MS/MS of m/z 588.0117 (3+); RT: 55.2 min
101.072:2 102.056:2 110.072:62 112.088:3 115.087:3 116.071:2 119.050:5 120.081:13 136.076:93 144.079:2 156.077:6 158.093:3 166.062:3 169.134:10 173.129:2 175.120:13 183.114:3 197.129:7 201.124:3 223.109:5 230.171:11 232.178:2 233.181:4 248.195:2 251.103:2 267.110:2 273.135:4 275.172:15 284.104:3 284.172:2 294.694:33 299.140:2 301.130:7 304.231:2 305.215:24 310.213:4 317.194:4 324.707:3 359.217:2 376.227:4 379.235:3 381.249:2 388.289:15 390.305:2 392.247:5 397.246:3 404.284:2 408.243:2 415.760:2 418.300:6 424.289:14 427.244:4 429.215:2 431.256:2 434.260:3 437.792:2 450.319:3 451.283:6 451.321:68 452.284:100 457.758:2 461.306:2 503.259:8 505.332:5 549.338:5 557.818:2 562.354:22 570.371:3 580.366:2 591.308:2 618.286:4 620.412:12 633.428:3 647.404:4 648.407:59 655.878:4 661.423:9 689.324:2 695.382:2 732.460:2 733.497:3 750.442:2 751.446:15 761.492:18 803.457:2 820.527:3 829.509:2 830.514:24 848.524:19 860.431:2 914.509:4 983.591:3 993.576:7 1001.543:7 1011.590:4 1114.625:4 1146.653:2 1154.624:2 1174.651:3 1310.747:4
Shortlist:
  [TMTpro]-FPVLSYYHK[TMTpro]	high, 99%
Modifications: a TMTpro tag on the N-terminus and a TMTpro tag on K9; Molecular formula: C74[13C]14H130N14[15N]4O19; Calculated mass: 1761.0111 Da; Precursor error: +1.2 ppm; Intensity explained: 74%; Cleavages seen: 8 of 8; Protein match: Myotubularin-related protein 9 (Mtmr9, Q9Z2D0); Organism: Mus musculus; Measured neutral mass: 1761.013 Da
What each peak is:
mz,ion
110.072,immonium H
120.081,immonium F
136.076,immonium Y
169.134,internal PV-CO
173.129,internal LS-CO
183.114,internal LS-H2O
197.129,internal PV
201.124,internal LS
223.109,internal SY-CO
251.103,internal SY
273.135,internal YH-CO
294.694,y2++
301.130,internal YH
305.215,tag ion
310.213,internal PVL
376.227,y3++
397.246,internal PVLS
424.289,a1
451.321,y1
452.284,b1
457.758,y4++
549.338,b2
557.818,y6++
570.371,y2-H2O
620.412,a3
648.407,b3
655.878,y8++
733.497,a4
751.446,y3
761.492,b4
820.527,a5
830.514,b5-H2O
848.524,b5
914.509,y4
983.591,a6
993.576,b6-H2O
1001.543,y5
1011.590,b6
1114.625,y6
1146.653,a7
1174.651,b7
1310.747,y8

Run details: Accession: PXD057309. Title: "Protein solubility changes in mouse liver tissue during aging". The origin of the sample is Mus musculus. Sample details: run type: fraction series; material: liver; fraction: 22. Digestion was done with trypsin. Fragment spectra were generated by HCD and measured on Orbitrap Exploris 480.